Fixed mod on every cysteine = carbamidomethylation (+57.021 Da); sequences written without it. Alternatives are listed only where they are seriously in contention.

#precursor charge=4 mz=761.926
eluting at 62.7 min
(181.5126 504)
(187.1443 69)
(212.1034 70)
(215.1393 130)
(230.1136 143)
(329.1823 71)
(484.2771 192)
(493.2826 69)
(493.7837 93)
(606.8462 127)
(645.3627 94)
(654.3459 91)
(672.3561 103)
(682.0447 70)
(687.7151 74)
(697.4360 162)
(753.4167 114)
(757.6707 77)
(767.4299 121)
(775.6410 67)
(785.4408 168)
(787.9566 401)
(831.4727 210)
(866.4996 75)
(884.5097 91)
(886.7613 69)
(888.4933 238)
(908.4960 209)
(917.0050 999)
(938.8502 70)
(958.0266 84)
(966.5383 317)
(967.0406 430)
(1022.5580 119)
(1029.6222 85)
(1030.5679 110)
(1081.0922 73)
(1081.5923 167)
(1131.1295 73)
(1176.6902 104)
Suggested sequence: ITIDTAGIVTQVGNSPTSLFGFKPAALLGR
Confidence in the match: highly likely, 90%
Protein: PAS domain-containing protein (CHLRE_10g429750v5, A0A2K3D9S2)
Location: 965-994
Fragment assignments: 917.01 = y18^2, 967.04 = y19^2 isotope, 787.96 = y15^2, 966.54 = y19^2, 888.49 = y17^2, 831.47 = y16^2, 908.50 = y18-17^2, 785.44 = b8, 1081.59 = y21^2 isotope, 697.44 = y7, 230.11 = internal TQ, 215.14 = b2, 767.43 = b8-18, 1030.57 = y20^2, 1176.69 = y11, 672.36 = b7, 654.35 = b7-18, 884.51 = b9, 1029.62 = y10, 958.03 = y19-17^2, 757.67 = p-17^4, 866.50 = b9-18, 1081.09 = y21^2, 329.18 = internal VTQ, 212.10 = internal TQ-18, 187.14 = a2

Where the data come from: Species sampled: Chlamydomonas reinhardtii. The peptides come from proteins digested with trypsin. Analysis was carried out on Orbitrap Eclipse.